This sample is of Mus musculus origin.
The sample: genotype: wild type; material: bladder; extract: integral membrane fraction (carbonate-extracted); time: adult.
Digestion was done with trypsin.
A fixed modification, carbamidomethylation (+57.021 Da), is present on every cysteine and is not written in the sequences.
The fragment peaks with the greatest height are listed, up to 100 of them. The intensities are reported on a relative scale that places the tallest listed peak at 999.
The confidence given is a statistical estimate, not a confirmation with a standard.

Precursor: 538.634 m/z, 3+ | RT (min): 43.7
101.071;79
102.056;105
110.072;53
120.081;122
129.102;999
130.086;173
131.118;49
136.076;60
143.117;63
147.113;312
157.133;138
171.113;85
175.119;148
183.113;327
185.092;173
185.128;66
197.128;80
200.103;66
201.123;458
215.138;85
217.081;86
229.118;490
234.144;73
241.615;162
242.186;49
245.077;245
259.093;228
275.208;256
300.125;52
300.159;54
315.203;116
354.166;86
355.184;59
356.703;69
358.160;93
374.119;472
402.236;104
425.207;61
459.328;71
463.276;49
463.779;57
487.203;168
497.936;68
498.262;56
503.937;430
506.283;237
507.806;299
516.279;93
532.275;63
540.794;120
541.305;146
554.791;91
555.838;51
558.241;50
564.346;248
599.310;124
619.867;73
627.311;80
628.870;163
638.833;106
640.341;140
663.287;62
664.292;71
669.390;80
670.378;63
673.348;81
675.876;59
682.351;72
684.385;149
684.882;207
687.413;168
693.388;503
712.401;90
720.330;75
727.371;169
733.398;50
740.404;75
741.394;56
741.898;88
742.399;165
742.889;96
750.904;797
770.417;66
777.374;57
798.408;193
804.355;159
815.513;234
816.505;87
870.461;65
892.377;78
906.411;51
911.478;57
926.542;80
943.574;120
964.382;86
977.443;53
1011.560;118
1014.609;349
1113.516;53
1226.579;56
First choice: LDEEIAQKNNALKK
Assignment confidence: confident
Formula: C69H120N20O24; Theoretical neutral mass: 1612.8784 Da; Matched intensity: 57%; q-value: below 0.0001; Precursor neutral mass: 1612.880 Da; Stretches of unproven order: A11-L12
Assigned peaks:
* 101.07 = imm Q
* 102.06 = imm E
* 129.10 = y(1)-H2O
* 130.09 = y(1)-NH3
* 147.11 = y(1)
* 157.13 = int(IA-CO)
* 185.13 = int(IA)
* 200.10 = int(AQ)
* 201.12 = a(2)
* 217.08 = int(DE-CO)
* 229.12 = b(2)
* 242.19 = int(LK)
* 245.08 = int(DE)
* 259.09 = int(EE)
* 275.21 = y(2)
* 358.16 = b(3)
* 374.12 = int(DEE)
* 459.33 = y(4)
* 463.78 = y(8)-NH3(2+)
* 487.20 = b(4)
* 507.81 = y(9)(2+)
* 555.84 = y(10)-NH3(2+)
* 564.35 = y(10)(2+)
* 619.87 = y(11)-H2O(2+)
* 628.87 = y(11)(2+)
* 684.39 = y(12)-H2O(2+)
* 684.88 = y(12)-NH3(2+)
* 687.41 = y(6)
* 693.39 = y(12)(2+)
* 741.90 = y(13)-H2O(2+)
* 742.40 = y(13)-NH3(2+)
* 750.90 = y(13)(2+)
* 815.51 = y(7)
* 926.54 = y(8)-NH3
* 943.57 = y(8)
* 1014.61 = y(9)